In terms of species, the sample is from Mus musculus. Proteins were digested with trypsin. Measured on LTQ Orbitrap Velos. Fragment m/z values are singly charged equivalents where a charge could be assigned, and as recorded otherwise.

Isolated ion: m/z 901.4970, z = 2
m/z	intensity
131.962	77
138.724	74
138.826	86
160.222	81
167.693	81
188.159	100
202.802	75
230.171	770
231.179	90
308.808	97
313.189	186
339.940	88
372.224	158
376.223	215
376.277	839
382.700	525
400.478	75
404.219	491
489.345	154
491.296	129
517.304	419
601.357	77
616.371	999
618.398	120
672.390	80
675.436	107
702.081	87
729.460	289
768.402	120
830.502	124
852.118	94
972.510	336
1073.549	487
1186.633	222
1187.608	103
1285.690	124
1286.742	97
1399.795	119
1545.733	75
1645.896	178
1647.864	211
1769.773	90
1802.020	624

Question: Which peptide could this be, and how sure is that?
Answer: [TMT6plex]-C[Propionamide]LVLTGFGGYDK[TMT6plex]
Match confidence: confident, 99%
Alternatives: nothing close

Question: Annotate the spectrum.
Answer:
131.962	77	unassigned
138.724	74	unassigned
138.826	86	unassigned
160.222	81	unassigned
167.693	81	unassigned
188.159	100	unassigned
202.802	75	unassigned
230.171	770	cleaved tag
231.179	90	unassigned
308.808	97	unassigned
313.189	186	unassigned
339.940	88	unassigned
372.224	158	unassigned
376.223	215	a1
376.277	839	y1
382.700	525	unassigned
400.478	75	unassigned
404.219	491	b1
489.345	154	unassigned
491.296	129	y2
517.304	419	b2
601.357	77	unassigned
616.371	999	b3
618.398	120	unassigned
672.390	80	unassigned
675.436	107	unassigned
702.081	87	unassigned
729.460	289	b4
768.402	120	y5
830.502	124	b5
852.118	94	unassigned
972.510	336	y7
1073.549	487	y8
1186.633	222	y9
1187.608	103	unassigned
1285.690	124	y10
1286.742	97	unassigned
1399.795	119	unassigned
1545.733	75	unassigned
1645.896	178	unassigned
1647.864	211	unassigned
1769.773	90	unassigned
1802.020	624	unassigned

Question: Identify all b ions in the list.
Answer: b1, b2, b3, b4 and b5.